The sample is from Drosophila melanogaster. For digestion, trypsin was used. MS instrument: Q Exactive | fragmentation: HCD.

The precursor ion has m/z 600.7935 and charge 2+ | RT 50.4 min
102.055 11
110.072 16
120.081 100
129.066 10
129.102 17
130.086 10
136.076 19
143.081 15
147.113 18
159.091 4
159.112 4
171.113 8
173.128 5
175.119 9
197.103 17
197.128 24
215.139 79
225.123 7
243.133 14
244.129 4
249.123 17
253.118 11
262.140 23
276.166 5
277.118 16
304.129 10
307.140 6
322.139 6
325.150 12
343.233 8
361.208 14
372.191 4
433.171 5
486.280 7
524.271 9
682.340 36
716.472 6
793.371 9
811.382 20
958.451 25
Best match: EIFEGTYVDK, probability 99%
PTMs: none
Elemental formula: C55H81N11O19
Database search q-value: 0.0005
Source protein: FI01540p (Dmel\CG3594, Q9W108)
Protein's organism: Drosophila melanogaster
Neutral mass: 1199.572 Da
What each peak is:
ion	m/z
a1	102.055
imm F	120.081
y1-H2O	129.102
y1-NH3	130.086
imm Y	136.076
y1	147.113
a2	215.139
b2-H2O	225.123
b2	243.133
y2-H2O	244.129
int(FE-CO)	249.123
y2	262.140
int(FE)	277.118
int(GTY-H2O)	304.129
int(GTY)	322.139
y3	361.208
b3-H2O	372.191
y4	524.271
y6	682.340
y7-H2O	793.371
y7	811.382
y8	958.451